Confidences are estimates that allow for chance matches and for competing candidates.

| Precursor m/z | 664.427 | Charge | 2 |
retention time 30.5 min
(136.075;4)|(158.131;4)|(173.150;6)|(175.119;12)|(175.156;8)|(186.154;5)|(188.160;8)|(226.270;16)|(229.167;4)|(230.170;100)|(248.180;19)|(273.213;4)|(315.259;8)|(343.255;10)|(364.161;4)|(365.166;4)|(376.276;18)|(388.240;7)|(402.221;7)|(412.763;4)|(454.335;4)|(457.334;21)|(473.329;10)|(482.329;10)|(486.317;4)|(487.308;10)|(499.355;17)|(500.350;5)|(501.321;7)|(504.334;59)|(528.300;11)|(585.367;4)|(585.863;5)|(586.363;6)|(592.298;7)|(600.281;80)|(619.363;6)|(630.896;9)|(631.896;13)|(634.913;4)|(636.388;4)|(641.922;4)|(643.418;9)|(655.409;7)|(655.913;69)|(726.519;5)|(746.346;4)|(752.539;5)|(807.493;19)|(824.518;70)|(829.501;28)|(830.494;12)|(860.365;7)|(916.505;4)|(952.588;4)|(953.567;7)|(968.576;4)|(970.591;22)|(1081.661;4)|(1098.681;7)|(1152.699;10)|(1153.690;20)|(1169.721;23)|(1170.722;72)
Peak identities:
376.276 y1 +K[TMT6plex]
504.334 y2 +Q
619.363 y3 +D
829.501 y5 +PL
343.255 b1 +[TMT6plex]-L
499.355 b2 +R
824.518 b5 +PLD
412.763 b5 2+
952.588 b6 +Q
487.308 y2-NH3
968.576 y6-NH3
482.329 b2-NH3
807.493 b5-NH3
315.259 a1
655.913 prec-NH3 2+
230.170 intact tag
Peptide call: [TMT6plex]-LRPLDQK[TMT6plex] (95%)
Modifications: a TMT 6/10/11-plex tag on the N-terminus and a TMT 6/10/11-plex tag on K7
Elemental formula: C54[13C]8H108N14[15N]2O15
Explained intensity: 45%
Backbone bonds with an ion: 5 of 6
Organism: Homo sapiens
Neutral mass: 1326.839 Da

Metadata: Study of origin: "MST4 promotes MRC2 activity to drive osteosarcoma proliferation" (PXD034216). The sample is from Homo sapiens. Conditions of this sample: strain: SaOS-2; material: osteosarcoma cells; tmt mix: MST4 overexpression and empty vector control, three replicates each. Cleaved with trypsin. Acquired on Orbitrap Fusion with HCD.